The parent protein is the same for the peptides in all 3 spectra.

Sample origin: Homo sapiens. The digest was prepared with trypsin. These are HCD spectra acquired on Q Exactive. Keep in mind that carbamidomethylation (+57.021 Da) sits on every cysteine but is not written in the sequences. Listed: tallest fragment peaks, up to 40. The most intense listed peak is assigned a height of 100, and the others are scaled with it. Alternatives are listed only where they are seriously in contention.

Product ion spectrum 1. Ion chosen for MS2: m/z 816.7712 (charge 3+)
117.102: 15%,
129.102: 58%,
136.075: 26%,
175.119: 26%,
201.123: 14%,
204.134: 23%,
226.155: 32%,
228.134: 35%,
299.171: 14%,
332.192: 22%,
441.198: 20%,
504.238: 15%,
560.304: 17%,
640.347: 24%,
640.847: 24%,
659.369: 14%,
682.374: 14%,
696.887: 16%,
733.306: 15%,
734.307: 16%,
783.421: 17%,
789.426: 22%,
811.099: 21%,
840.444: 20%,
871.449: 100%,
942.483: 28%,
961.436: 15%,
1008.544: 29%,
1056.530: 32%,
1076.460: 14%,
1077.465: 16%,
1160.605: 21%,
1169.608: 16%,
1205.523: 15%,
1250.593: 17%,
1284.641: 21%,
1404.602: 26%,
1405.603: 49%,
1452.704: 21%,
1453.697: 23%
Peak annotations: 204.134 = y2 +GK, 332.192 = y3 +Q, 560.304 = y5 +EV, 659.369 = y6 +V, 871.449 = y8 +PD, 942.483 = y9 +A, 1056.530 = y10 +N, 1169.608 = y11 +I, 1284.641 = y12 +D, 1160.605 = y22++, 226.155 = b2 +KP, 682.374 = b6, 783.421 = b7 +T, 840.444 = b8 +G, 640.347 = b12++, 696.887 = b13++ +I, 789.426 = b15++ +NA, 129.102 = y1-H2O, 811.099 = precursor-NH3+++, 228.134 = int(IN), 299.171 = int(INA), 441.198 = int(PDID), 640.847 = b12++ 13C
Peptide: KPDIDITGPKVDINAPDVEVQGK
Reliability: 99%
Close rivals: none in contention

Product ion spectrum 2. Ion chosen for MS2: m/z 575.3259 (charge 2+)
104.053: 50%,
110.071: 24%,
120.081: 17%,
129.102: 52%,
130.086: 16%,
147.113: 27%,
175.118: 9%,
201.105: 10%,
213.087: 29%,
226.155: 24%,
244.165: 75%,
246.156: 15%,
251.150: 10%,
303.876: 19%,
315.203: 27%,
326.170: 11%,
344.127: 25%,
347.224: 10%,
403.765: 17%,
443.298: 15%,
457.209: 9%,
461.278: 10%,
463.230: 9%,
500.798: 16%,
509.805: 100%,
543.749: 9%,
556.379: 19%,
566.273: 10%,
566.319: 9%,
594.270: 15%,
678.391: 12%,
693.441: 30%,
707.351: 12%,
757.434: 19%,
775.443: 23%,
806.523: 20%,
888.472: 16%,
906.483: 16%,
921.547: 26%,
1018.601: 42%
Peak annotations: 147.113 = y1 +K, 244.165 = y2 +P, 315.203 = y3 +A, 443.298 = y4 +K, 556.379 = y5 +L, 693.441 = y6 +H, 347.224 = y6++, 806.523 = y7 +L, 403.765 = y7++, 921.547 = y8 +D, 461.278 = y8++, 1018.601 = y9 +P, 509.805 = y9++, 344.127 = b3 +MPD, 457.209 = b4 +L, 594.270 = b5 +H, 707.351 = b6 +L, 906.483 = b8 +KA, 129.102 = y1-H2O, 130.086 = y1-NH3, 226.155 = y2-H2O, 500.798 = y9-H2O++, 888.472 = b8-H2O, 201.105 = a2, 566.273 = a5, 566.319 = precursor-H2O++, 213.087 = int(PD), 251.150 = int(LH), 326.170 = int(PDL), 463.230 = int(PDLH), 104.053 = M immonium, 110.071 = H immonium
Peptide: MPDLHLKAPK
Reliability: 99%
Close rivals: none in contention

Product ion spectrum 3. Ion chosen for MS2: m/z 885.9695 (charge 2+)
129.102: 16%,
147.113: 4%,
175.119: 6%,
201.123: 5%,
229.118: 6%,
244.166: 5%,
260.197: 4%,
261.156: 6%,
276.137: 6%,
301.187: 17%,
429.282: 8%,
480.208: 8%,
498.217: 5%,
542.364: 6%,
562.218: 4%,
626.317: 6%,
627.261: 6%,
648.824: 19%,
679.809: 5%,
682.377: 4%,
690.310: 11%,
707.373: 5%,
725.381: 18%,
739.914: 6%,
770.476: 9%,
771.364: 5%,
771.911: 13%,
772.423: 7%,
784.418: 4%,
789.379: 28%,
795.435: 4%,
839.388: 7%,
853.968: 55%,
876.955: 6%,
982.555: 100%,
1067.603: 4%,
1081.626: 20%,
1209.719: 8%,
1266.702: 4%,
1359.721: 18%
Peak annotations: 147.113 = y1 +K, 244.166 = y2 +P, 301.187 = y3 +G, 429.282 = y4 +K, 542.364 = y5 +I, 770.476 = y7 +VE, 982.555 = y9 +PD, 1081.626 = y10 +V, 1209.719 = y11 +K, 771.911 = y14++ +GEM[+15.9949], 229.118 = b2 +VE, 562.218 = b5 +GEM[+15.9949], 690.310 = b6 +K, 789.379 = b7 +V, 129.102 = y1-H2O, 739.914 = y14-CH4SO++, 498.217 = b5-CH4SO, 626.317 = b6-CH4SO, 725.381 = b7-CH4SO, 771.364 = b7-H2O, 201.123 = a2, 853.968 = precursor-CH4SO++, 876.955 = precursor-H2O++, 276.137 = int(M[+15.9949]K), 682.377 = int(PDVEIK)
Peptide: VEGEM[+15.9949]KVPDVEIKGPK
Reliability: 99%
Close rivals: none in contention

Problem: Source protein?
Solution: Neuroblast differentiation-associated protein AHNAK (AHNAK, Q09666).